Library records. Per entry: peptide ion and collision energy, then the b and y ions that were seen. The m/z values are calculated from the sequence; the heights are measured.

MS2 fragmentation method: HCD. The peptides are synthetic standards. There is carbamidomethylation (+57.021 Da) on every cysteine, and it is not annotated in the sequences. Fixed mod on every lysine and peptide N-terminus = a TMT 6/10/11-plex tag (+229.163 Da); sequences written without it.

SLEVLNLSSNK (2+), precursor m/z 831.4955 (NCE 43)
317.20 45 b1
376.28 23 y1
430.29 25 b2
490.32 12 y2
559.33 100 b3
577.35 16 y3
658.40 45 b4
664.38 20 y4
771.48 21 b5
777.47 11 y5
885.52 22 b6
891.51 11 y6
998.61 5 b7
1004.59 7 y7
1085.64 1 b8
1103.66 4 y8

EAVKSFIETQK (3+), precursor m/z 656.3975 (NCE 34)
303.19 2 y3++
359.21 39 b1
376.28 49 y1
430.25 19 b2
443.79 32 b4++
487.31 46 b5++
504.33 28 y2
529.32 19 b3
560.84 100 b6++
605.38 61 y3
617.38 72 b7++
681.91 81 b8++
719.94 18 y8++
732.43 23 b9++
734.42 53 y4
769.47 14 y9++
796.46 16 b10++
804.99 37 y10++
847.51 25 y5
886.58 4 b4
973.61 4 b5
1081.61 11 y7
1120.68 4 b6
1233.76 4 b7

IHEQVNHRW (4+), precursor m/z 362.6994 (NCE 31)
205.10 4 y1
240.66 29 b2++
249.63 22 y3++
305.18 31 b3++
306.65 5 y4++
343.25 100 b1
361.20 37 y2
369.21 56 b4++
418.75 4 b5++
480.31 59 b2
498.26 40 y3
553.27 5 y8++
609.36 43 b3
612.30 36 y4
711.37 13 y5
737.41 10 b4
839.43 4 y6

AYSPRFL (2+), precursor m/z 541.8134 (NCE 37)
132.10 12 y1
279.17 27 y2
301.21 41 b1
402.73 93 b5++
435.27 2 y3
464.27 35 b2
476.27 6 b6++
532.32 19 y4
551.30 100 b3
619.36 11 y5
648.36 3 b4
782.42 19 y6

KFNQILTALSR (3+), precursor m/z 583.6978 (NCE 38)
175.12 56 y1
262.15 7 y2
294.22 22 b1++
367.75 13 b2++
375.24 7 y3
424.77 41 b3++
446.27 13 y4
488.80 100 b4++
545.34 67 b5++
547.32 36 y5
587.43 5 b1
601.89 40 b6++
652.41 33 b7++
660.40 47 y6
687.93 22 b8++
734.50 1 b2
744.47 5 b9++
773.49 19 y7
787.99 14 b10++
848.54 3 b3
901.55 7 y8
976.60 3 b4
1015.59 6 y9
1089.68 1 b5
1162.66 7 y10

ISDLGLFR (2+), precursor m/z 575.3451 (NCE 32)
175.12 35 y1
322.19 3 y2
343.25 18 b1
430.29 4 b2
492.29 4 y4
545.31 98 b3
605.38 100 y5
658.40 6 b4
715.42 30 b5
720.40 3 y6
807.44 25 y7
828.50 39 b6
975.57 18 b7

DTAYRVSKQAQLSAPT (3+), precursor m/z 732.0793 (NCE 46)
120.07 2 y1
217.12 100 y2
288.16 3 y3
345.20 22 b1
418.73 5 b5++
446.24 10 b2
517.28 22 b3
630.36 2 y10++
680.35 8 b4
690.41 6 b8++
754.44 10 b9++
789.95 9 b10++
836.45 2 b5
839.48 1 y13++
853.98 11 b11++
910.53 1 b12++
1022.55 2 b7

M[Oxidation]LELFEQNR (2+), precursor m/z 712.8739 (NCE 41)
175.12 100 y1
289.16 17 y2
377.21 20 b1
417.22 76 y3
546.26 21 y4
619.33 26 b3
693.33 27 y5
732.42 22 b4
806.42 68 y6
879.48 6 b5
935.46 46 y7
1048.54 60 y8

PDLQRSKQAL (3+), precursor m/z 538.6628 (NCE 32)
132.10 5 y1
203.14 4 y2
420.25 7 b5++
442.25 60 b2
530.33 6 y7++
555.33 12 b3
586.87 100 y8++
644.38 5 y9++
683.39 7 b4
688.46 3 y4
775.49 6 y5

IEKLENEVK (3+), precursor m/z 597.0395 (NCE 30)
343.25 33 b1
376.28 51 y1
415.28 31 b3++
471.82 38 b4++
472.30 29 b2
475.34 55 y2
536.34 100 b5++
593.37 32 b6++
604.39 16 y3
657.89 99 b7++
659.41 40 y7++
707.42 34 b8++
718.43 62 y4
723.93 69 y8++
847.47 25 y5
960.56 18 y6
1071.68 5 b5

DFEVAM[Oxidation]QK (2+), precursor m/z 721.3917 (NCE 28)
345.20 99 b1
376.28 60 y1
492.27 34 b2
504.33 37 y2
621.31 100 b3
651.37 24 y3
720.38 70 b4
791.41 45 b5
821.48 21 y5
938.45 10 b6
950.52 10 y6
1066.51 10 b7
1097.59 15 y7

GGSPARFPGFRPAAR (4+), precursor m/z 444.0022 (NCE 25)
175.12 20 y1
207.63 18 y4++
246.16 1 y2
285.68 2 y5++
291.17 7 y8+++
317.19 5 y3
340.19 4 y9+++
344.21 4 b2
359.21 3 y6++
378.22 28 b6++
387.72 5 y7++
392.22 2 y10+++
414.25 90 y4
431.25 49 b3
436.25 63 y8++
448.25 6 y12+++
451.76 18 b7++
453.92 100 b11+++
509.78 41 y9++
509.95 10 b13+++
528.30 4 b4
528.79 45 b9++
533.63 41 b14+++
599.34 6 b5
602.33 19 b10++
671.88 12 y12++

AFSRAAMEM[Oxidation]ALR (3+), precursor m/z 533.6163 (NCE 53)
175.12 100 y1
288.20 10 y2
301.21 51 b1
346.21 16 b4++
359.24 15 y3
381.73 6 b5++
417.25 16 b6++
448.28 32 b2
482.77 11 b7++
535.31 17 b3
547.29 19 b8++
833.48 2 b6
908.43 5 y8
1064.53 1 y9